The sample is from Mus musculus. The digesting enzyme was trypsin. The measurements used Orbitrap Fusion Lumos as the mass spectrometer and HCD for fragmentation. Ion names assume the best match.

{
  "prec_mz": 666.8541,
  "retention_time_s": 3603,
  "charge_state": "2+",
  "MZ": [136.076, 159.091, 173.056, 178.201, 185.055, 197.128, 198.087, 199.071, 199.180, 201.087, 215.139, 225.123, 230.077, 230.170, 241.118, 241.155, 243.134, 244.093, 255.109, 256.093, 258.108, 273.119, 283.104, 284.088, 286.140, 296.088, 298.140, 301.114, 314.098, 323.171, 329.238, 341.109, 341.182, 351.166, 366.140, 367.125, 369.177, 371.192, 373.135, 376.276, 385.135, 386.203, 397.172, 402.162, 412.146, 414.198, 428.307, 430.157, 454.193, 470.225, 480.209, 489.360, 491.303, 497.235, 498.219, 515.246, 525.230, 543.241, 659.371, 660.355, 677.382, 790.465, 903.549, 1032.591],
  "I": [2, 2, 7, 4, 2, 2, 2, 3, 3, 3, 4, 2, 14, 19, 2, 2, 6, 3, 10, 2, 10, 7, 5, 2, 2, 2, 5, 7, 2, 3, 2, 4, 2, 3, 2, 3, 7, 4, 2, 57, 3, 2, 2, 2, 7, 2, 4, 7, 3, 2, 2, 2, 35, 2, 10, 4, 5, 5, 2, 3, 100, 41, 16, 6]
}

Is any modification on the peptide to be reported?
Yes (a TMT 6/10/11-plex tag on K10).

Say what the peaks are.
376.276 is y1+ +K[TMT6plex]; 491.303 is y2+ +D; 677.382 is y3+ +W; 790.465 is y4+ +I; 903.549 is y5+ +L; 1032.591 is y6+ +E; 173.056 is b2+ +GD; 230.077 is b3+ +G; 301.114 is b4+ +A; 430.157 is b5+ +E; 543.241 is b6+ +L; 659.371 is y3-H2O+; 660.355 is y3-NH3+; 283.104 is b4-H2O+; 412.146 is b5-H2O+; 525.230 is b6-H2O+; 273.119 is a4+; 402.162 is a5+; 515.246 is a6+; 201.087 is int. AE; 215.139 is int. EL-CO; 225.123 is int. EL-H2O; 243.134 is int. EL; 244.093 is int. DGA; 258.108 is int. GAE; 371.192 is int. GAEL; 373.135 is int. DGAE; 159.091 is imm. W; 230.170 is intact tag

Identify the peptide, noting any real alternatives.
GDGAELIWDK[TMT6plex]
Certainty: 0.99

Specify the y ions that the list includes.
y1, y2, y3, y4, y5 and y6.